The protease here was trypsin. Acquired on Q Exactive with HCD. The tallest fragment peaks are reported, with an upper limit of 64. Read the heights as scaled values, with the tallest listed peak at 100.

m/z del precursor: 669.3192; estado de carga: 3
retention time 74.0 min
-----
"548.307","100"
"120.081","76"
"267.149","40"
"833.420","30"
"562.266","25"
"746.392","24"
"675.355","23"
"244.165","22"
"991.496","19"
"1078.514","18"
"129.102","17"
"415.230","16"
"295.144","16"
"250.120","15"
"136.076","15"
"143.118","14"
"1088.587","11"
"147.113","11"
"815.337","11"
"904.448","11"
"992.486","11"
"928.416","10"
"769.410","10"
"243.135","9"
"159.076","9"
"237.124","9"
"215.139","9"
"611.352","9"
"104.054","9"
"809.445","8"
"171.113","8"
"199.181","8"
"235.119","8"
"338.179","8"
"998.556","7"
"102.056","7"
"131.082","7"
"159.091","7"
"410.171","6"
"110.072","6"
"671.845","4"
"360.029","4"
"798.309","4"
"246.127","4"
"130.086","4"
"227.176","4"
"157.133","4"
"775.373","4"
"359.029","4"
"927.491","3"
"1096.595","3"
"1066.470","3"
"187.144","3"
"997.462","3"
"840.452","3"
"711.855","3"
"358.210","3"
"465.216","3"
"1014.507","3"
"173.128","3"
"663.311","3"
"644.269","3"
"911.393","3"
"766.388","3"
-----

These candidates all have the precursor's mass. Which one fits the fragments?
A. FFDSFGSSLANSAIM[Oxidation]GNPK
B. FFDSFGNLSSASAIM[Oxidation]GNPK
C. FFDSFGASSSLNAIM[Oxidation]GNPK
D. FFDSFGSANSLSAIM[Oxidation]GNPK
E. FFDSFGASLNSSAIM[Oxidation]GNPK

FFDSFGNLSSASAIM[Oxidation]GNPK, candidate B.

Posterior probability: 99%
Fragment matches: M immonium 104.054 | F immonium 120.081 | y1-H2O 129.102 | y1-NH3 130.086 | int(SA-CO) 131.082 | y1 147.113 | int(SA) 159.076 | y2 244.165 | a2 267.149 | b2 295.144 | y6²⁺ 338.179 | y3 358.210 | b3 410.171 | y4 415.230 | y5 562.266 | y6-CH4SO 611.352 | b5 644.269 | p-H2O³⁺ 663.311 | y6 675.355 | y7 746.392 | b7-NH3 798.309 | b7 815.337 | y8 833.420 | y9 904.448 | b8-NH3 911.393 | y10-CH4SO 927.491 | b8 928.416 | y10 991.496 | y11 1078.514